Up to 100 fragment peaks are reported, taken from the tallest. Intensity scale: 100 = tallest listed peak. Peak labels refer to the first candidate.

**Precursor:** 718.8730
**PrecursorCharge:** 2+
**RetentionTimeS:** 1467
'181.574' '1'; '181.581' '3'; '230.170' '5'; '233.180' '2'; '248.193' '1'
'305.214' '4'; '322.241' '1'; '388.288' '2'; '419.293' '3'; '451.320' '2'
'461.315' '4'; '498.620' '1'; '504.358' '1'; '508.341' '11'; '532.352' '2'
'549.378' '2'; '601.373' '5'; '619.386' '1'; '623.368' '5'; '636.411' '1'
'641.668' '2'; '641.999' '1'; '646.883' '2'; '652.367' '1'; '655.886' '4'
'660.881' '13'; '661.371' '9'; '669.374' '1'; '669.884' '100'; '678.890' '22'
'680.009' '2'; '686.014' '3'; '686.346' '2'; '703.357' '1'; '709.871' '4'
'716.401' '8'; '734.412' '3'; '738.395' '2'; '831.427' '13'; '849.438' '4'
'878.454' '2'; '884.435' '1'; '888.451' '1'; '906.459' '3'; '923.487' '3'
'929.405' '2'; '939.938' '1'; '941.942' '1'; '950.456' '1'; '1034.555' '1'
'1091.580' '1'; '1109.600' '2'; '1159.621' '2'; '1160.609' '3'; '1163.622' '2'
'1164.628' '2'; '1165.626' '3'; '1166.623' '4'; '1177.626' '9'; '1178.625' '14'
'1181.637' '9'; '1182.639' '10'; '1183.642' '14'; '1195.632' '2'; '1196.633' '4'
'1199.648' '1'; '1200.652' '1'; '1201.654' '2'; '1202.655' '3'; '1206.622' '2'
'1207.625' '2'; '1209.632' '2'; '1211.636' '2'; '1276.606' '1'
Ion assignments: 451.320 = y(1) +K(+304.21), 508.341 = y(2) +G, 623.368 = y(3) +D, 738.395 = y(4) +D, 461.315 = b(1) +(+304.21)-R, 532.352 = b(2) +A, 929.405 = b(5) +S(+79.97)DD, 878.454 = y(6)-98, 601.373 = b(3)-98, 716.401 = b(4)-98, 831.427 = b(5)-98, 888.451 = b(6)-98, 504.358 = a(2), 669.884 = precursor-98(2+), 709.871 = precursor-18(2+), 305.214 = tag ion
Candidates, best first:
1. (+304.21)-RAS(+79.97)DDGK(+304.21): 0.99
Modifications: a TMTpro tag on the N-terminus, phosphorylation on S3 and a TMTpro tag on K7
Molecular formula: C44[13C]14H100N13[15N]4O22P
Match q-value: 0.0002
Source protein: RAF proto-oncogene serine/threonine-protein kinase (Raf1, Q99N57)
Residues: 41-47
Precursor neutral mass: 1435.731 Da
Order not fixed by the main ion series: none

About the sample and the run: The biological source of the sample is Mus musculus. Sample details: material: bone marrow-derived macrophages. Proteolysis: trypsin. Fragmentation: HCD; instrument: Orbitrap Eclipse.